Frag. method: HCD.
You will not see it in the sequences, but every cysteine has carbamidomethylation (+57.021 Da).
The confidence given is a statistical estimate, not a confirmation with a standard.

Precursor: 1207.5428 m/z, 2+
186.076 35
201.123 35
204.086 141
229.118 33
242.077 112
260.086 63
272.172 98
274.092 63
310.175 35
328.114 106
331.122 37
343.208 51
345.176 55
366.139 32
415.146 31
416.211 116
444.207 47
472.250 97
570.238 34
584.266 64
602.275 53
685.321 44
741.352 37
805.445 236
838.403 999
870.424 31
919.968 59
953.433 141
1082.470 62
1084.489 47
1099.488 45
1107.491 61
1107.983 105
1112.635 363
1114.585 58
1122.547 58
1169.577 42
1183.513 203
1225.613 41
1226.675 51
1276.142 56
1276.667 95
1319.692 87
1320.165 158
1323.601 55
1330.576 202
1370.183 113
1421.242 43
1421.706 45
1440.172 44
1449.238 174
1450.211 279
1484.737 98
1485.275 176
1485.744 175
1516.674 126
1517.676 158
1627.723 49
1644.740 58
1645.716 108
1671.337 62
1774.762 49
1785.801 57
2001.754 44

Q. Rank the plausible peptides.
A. {"LSPDDIEQWFTEDPGPDEAPR": "secure"}

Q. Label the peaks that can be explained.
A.
- 201.123: b2
- 272.172: y2
- 328.114: internal PDD
- 343.208: y3
- 415.146: internal SPDD
- 472.250: y4
- 570.238: internal PDDIE
- 741.352: y7
- 838.403: y8
- 953.433: y9
- 1082.470: y10
- 1084.489: b9
- 1107.491: y19^2
- 1107.983: y19^2 iso1
- 1183.513: y11
- 1330.576: y12
- 1516.674: y13
- 1517.676: y13 iso1
- 1627.723: y14-NH3
- 1644.740: y14

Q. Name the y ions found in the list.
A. y2, y3, y4, y7, y8, y9, y10, y11, y12, y13, y14 and y19.

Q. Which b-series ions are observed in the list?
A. b2 and b9.